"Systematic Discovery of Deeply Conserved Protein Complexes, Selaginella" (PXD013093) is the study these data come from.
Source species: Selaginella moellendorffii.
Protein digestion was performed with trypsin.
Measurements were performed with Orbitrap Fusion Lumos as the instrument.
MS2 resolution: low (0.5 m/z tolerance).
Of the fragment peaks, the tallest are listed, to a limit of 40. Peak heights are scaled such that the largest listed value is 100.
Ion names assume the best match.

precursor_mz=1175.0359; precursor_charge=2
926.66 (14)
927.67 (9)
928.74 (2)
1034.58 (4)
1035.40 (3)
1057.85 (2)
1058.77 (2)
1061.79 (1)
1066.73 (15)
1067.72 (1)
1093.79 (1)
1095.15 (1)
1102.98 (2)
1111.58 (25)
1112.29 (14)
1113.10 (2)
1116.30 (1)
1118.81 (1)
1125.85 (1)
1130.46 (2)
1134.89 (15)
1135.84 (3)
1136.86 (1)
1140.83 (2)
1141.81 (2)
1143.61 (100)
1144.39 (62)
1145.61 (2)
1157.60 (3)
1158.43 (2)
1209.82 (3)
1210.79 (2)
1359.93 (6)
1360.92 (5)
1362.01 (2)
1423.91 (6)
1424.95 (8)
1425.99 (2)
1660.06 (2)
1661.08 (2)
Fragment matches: 926.66 (y(9)), 927.67 (y(9) iso1), 1423.91 (b(12))
Possible peptides:
  AM[+15.9949]PNIFM[+15.9949]FRPADGNETAGSYK - 60%
Neutral mass: 2348.057 Da